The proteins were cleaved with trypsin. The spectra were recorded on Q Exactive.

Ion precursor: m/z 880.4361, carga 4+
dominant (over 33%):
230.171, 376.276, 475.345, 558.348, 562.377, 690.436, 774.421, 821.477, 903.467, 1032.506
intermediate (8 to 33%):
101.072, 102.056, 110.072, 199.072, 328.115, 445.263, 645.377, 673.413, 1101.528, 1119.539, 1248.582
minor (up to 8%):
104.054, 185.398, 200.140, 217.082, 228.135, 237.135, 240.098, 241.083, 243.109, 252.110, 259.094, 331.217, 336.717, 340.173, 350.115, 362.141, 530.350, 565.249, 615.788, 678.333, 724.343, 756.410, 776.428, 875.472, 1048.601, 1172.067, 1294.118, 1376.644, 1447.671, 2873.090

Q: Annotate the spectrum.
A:
376.276,y1 +K[TMT6plex]
475.345,y2 +V
562.377,y3 +S
690.436,y4 +Q
821.477,y5 +M
1048.601,y7 +NL
331.217,b1 +[TMT6plex]-T
445.263,b2 +N
558.348,b3 +I
645.377,b4 +S
774.421,b5 +E
903.467,b6 +E
1032.506,b7 +E
1119.539,b8 +S
1248.582,b9 +E
1376.644,b10 +Q
1447.671,b11 +A
673.413,y4-NH3
336.717,y4-H2O++
756.410,b5-H2O
1101.528,b8-H2O
530.350,a3
875.472,a6
199.072,int. SE-H2O
200.140,int. NI-CO
217.082,int. SE
228.135,int. NI
237.135,int. VH
241.083,int. EE-H2O
243.109,int. QN
252.110,int. HN
259.094,int. EE
362.141,int. TEM
101.072,imm. Q
102.056,imm. E
104.054,imm. M
110.072,imm. H
230.171,tag ion

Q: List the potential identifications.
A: [TMT6plex]-TNISEEESEQATEMLVHNAQNLMQSVK[TMT6plex]
Conf.: very high, 99%

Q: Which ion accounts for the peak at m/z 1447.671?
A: m/z 1447.671, ion b11, the first 11 residues (TNISEEESEQA), charge 1+.